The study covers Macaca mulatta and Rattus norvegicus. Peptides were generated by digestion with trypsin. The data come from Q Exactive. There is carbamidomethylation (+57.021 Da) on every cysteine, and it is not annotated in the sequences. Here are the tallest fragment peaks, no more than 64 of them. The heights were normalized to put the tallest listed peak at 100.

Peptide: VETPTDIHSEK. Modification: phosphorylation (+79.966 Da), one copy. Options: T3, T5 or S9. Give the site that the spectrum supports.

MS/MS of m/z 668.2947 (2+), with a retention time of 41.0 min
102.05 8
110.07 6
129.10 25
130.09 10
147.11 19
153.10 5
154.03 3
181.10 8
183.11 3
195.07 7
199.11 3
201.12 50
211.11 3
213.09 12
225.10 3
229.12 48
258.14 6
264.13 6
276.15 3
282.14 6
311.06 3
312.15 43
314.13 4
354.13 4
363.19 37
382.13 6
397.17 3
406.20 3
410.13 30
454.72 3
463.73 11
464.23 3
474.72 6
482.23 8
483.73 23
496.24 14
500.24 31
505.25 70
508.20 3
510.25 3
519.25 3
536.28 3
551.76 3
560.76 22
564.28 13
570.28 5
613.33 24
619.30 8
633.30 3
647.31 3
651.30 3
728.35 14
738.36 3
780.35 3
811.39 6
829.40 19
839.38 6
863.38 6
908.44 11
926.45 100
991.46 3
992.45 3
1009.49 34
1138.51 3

A modification at T3 accounts for b3 at 410.13, y7 at 829.40 and y8 at 926.45, whereas one at T5 does not. The site that agrees with y3 at 363.19, y4 at 500.24 and y8 at 926.45 is T3 and not S9. The residue carrying it is T3: VET[Phospho]PTDIHSEK.

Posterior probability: 99%
Marked peaks:
147.11	y1
276.15	y2
363.19	y3
500.24	y4
613.33	y5
728.35	y6
829.40	y7
926.45	y8
463.73	y8 2+
229.12	b2
410.13	b3
129.10	y1-H2O
130.09	y1-NH3
258.14	y2-H2O
482.23	y4-H2O
811.39	y7-H2O
406.20	y7-H2O 2+
908.44	y8-H2O
454.72	y8-H2O 2+
1009.49	y9-H3PO4
505.25	y9-H3PO4 2+
211.11	b2-H2O
312.15	b3-H3PO4
510.25	b5-H3PO4
738.36	b7-H3PO4
201.12	a2
382.13	a3
619.30	parent-H3PO4 2+
181.10	PT-H2O internal
199.11	PT internal
225.10	HS internal
311.06	ET[Phospho] internal
314.13	PTD internal
564.28	PTDIH internal
102.05	imm(E)
110.07	imm(H)